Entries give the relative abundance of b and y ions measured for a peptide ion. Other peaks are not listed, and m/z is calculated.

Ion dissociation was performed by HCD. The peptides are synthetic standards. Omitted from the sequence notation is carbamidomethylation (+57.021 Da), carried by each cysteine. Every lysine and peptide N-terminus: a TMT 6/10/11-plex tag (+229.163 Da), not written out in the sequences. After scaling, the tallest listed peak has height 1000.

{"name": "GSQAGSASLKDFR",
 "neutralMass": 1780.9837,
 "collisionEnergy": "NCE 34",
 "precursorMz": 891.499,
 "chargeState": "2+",
 "peak_mz": [175.119, 287.192, 322.187, 374.224, 437.214, 502.282, 573.319, 630.341, 673.396, 717.373, 730.909, 788.410, 794.472, 804.443, 875.442, 988.526, 994.588, 1065.625, 1152.657, 1209.679, 1280.716, 1345.784, 1408.775, 1460.811, 1495.807],
 "i": [230, 170, 1000, 160, 40, 220, 100, 80, 70, 110, 170, 100, 20, 40, 90, 70, 50, 40, 40, 120, 100, 30, 30, 180, 50],
 "label": ["y1", "b1", "y2", "b2", "y3", "b3", "b4", "b5", "b10 2+", "b6", "b11 2+", "b7", "y4", "b12 2+", "b8", "b9", "y6", "y7", "y8", "y9", "y10", "b10", "y11", "b11", "y12"]}

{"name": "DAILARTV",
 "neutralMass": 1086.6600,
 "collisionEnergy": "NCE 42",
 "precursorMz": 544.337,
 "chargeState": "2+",
 "peak_mz": [118.086, 219.134, 345.197, 375.235, 416.234, 435.274, 446.272, 485.798, 529.318, 559.356, 642.402, 672.440, 713.440, 743.477],
 "i": [50, 200, 450, 40, 590, 250, 70, 80, 1000, 90, 600, 80, 250, 530],
 "label": ["y1", "y2", "b1", "y3", "b2", "b6 2+", "y4", "b7 2+", "b3", "y5", "b4", "y6", "b5", "y7"]}

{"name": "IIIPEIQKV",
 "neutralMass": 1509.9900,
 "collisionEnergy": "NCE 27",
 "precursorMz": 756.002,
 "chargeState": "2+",
 "peak_mz": [343.254, 456.338, 471.795, 475.344, 569.422, 603.403, 697.463, 716.487, 795.518, 942.582, 1036.660, 1055.666, 1168.750],
 "i": [470, 440, 30, 60, 1000, 100, 230, 90, 70, 990, 30, 240, 260],
 "label": ["b1", "b2", "y6 2+", "y2", "b3", "y3", "b8 2+", "y4", "b5", "y6", "b7", "y7", "y8"]}

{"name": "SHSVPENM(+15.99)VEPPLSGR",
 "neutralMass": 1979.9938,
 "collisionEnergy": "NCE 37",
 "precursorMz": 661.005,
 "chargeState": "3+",
 "peak_mz": [175.119, 227.634, 232.140, 265.158, 271.150, 313.685, 317.202, 319.172, 320.684, 432.257, 433.732, 454.261, 490.754, 529.309, 541.293, 564.271, 626.362, 640.362, 671.327, 755.405, 854.473, 866.457, 980.500, 1001.508, 1115.551],
 "i": [50, 40, 20, 40, 70, 90, 60, 50, 40, 30, 50, 140, 140, 170, 480, 110, 1000, 680, 20, 200, 140, 50, 40, 10, 10],
 "label": ["y1", "b2 2+", "y2", "y5 2+", "b3 2+", "y6 2+", "b1", "y3", "b4 2+", "y4", "b6 2+", "b2", "b7 2+", "y5", "b3", "b8 2+", "y6", "b4", "y12 2+", "y7", "y8", "b6", "b7", "y9", "y10"]}

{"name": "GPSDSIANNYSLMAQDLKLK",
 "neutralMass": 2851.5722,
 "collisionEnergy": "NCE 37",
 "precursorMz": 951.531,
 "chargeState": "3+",
 "peak_mz": [287.192, 376.276, 423.812, 471.276, 480.355, 489.360, 537.868, 586.303, 601.897, 637.416, 673.335, 702.936, 759.478, 786.419, 802.994, 846.618, 857.457, 884.526, 941.547, 959.702, 971.500, 998.569, 1034.087, 1074.729, 1085.542, 1090.629, 1134.145, 1182.617, 1202.787, 1239.159, 1248.606, 1273.824, 1283.701, 1335.638, 1404.865, 1448.722, 1517.949, 1579.762, 1604.981, 1650.799, 1893.885],
 "i": [250, 1000, 120, 90, 870, 500, 140, 940, 160, 230, 600, 190, 150, 700, 150, 260, 600, 100, 90, 360, 400, 70, 100, 290, 390, 40, 100, 130, 220, 90, 170, 380, 70, 130, 280, 110, 90, 60, 120, 40, 50],
 "label": ["b1", "y1", "y3 2+", "b3", "y4 2+", "y2", "y5 2+", "b4", "y6 2+", "y7 2+", "b5", "y8 2+", "y9 2+", "b6", "y10 2+", "y3", "b7", "y11 2+", "y12 2+", "y4", "b8", "y13 2+", "y14 2+", "y5", "b9", "y15 2+", "y16 2+", "b18 2+", "y6", "b19 2+", "b10", "y7", "y19 2+", "b11", "y8", "b12", "y9", "b13", "y10", "b14", "b16"]}

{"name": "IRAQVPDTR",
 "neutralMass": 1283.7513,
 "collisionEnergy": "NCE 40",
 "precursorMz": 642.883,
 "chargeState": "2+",
 "peak_mz": [175.119, 276.167, 343.254, 349.729, 399.263, 447.790, 488.246, 499.355, 505.303, 555.827, 570.393, 587.315, 698.451, 786.410, 797.519, 1009.599],
 "i": [250, 1000, 40, 20, 20, 10, 50, 30, 120, 20, 30, 10, 50, 50, 30, 440],
 "label": ["y1", "y2", "b1", "b4 2+", "b5 2+", "b6 2+", "y4", "b2", "b7 2+", "b8 2+", "b3", "y5", "b4", "y7", "b5", "b7"]}

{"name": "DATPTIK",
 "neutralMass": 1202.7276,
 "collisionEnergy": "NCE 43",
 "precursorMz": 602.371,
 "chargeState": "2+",
 "peak_mz": [345.197, 376.276, 416.234, 489.360, 517.282, 590.407, 614.335, 687.460, 715.382, 788.508, 828.466, 859.545],
 "i": [1000, 870, 780, 260, 780, 120, 20, 700, 200, 90, 70, 100],
 "label": ["b1", "y1", "b2", "y2", "b3", "y3", "b4", "y4", "b5", "y5", "b6", "y6"]}

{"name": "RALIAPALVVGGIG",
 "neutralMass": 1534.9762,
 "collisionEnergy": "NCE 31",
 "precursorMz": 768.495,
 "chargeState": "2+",
 "peak_mz": [189.123, 246.145, 303.166, 402.235, 461.805, 501.303, 518.347, 567.882, 570.393, 617.416, 645.927, 674.437, 683.477, 730.979, 754.514, 782.477, 853.514, 922.604, 1035.688, 1134.756, 1233.824, 1290.846, 1347.867],
 "i": [50, 20, 30, 60, 100, 10, 600, 1000, 10, 450, 360, 720, 50, 190, 90, 20, 10, 40, 90, 110, 40, 20, 60],
 "label": ["y2", "y3", "y4", "y5", "b7 2+", "y6", "b8 2+", "b9 2+", "b3", "b10 2+", "b11 2+", "b12 2+", "b4", "b13 2+", "b5", "y9", "y10", "b7", "b8", "b9", "b10", "b11", "b12"]}

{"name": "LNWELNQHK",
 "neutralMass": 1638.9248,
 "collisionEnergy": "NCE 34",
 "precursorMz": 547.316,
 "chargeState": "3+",
 "peak_mz": [257.171, 321.200, 343.254, 376.276, 378.222, 434.764, 457.297, 499.285, 513.335, 592.325, 632.835, 641.393, 643.377, 649.346, 755.436, 772.419, 868.520, 885.503, 997.563, 999.546, 1127.605],
 "i": [500, 50, 100, 1000, 180, 190, 280, 20, 950, 20, 50, 160, 480, 20, 190, 950, 60, 330, 10, 230, 120],
 "label": ["y2 2+", "y3 2+", "b1", "y1", "y4 2+", "y5 2+", "b2", "y6 2+", "y2", "y7 2+", "b8 2+", "y3", "b3", "y8 2+", "y4", "b4", "y5", "b5", "y6", "b6", "b7"]}

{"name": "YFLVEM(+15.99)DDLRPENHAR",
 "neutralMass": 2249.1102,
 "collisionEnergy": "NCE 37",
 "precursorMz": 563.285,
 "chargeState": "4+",
 "peak_mz": [175.119, 192.111, 246.156, 362.180, 383.215, 393.234, 440.231, 496.773, 500.228, 540.302, 554.286, 611.800, 653.386, 685.318, 723.353, 749.839, 752.454, 799.373, 881.497],
 "i": [160, 10, 40, 40, 30, 330, 60, 800, 20, 1000, 230, 250, 870, 140, 260, 170, 220, 40, 70],
 "label": ["y1", "y3 2+", "y2", "y6 2+", "y3", "b1", "y7 2+", "y8 2+", "y12 3+", "b2", "y9 2+", "y10 2+", "b3", "y11 2+", "y6", "y12 2+", "b4", "y13 2+", "b5"]}

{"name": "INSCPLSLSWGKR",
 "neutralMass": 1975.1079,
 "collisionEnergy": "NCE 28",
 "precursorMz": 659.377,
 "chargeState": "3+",
 "peak_mz": [175.119, 343.254, 457.297, 589.398, 636.885, 704.360, 716.900, 760.416, 775.478, 817.438, 862.510, 901.505, 1001.529],
 "i": [290, 640, 180, 100, 280, 560, 150, 300, 120, 1000, 180, 420, 130],
 "label": ["y1", "b1", "b2", "y3", "y9 2+", "b4", "y10 2+", "y11 2+", "y4", "y12 2+", "y5", "b12 2+", "b7"]}

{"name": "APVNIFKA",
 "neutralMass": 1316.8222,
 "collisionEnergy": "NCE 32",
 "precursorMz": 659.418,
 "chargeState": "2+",
 "peak_mz": [301.207, 398.260, 447.313, 497.328, 509.318, 594.381, 611.371, 614.895, 707.465, 724.456, 821.508, 871.524, 920.577, 1017.629],
 "i": [1000, 30, 100, 50, 100, 160, 60, 240, 40, 60, 70, 20, 20, 330],
 "label": ["b1", "b2", "y2", "b3", "y7 2+", "y3", "b4", "b7 2+", "y4", "b5", "y5", "b6", "y6", "y7"]}

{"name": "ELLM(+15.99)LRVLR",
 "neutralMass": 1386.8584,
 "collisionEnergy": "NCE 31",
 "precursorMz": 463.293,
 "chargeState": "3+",
 "peak_mz": [175.119, 328.732, 359.213, 387.271, 472.297, 550.839, 585.381, 607.381],
 "i": [500, 125, 250, 250, 625, 125, 1000, 250],
 "label": ["y1", "y5 2+", "b1", "y3", "b2", "b7 2+", "b3", "b8 2+"]}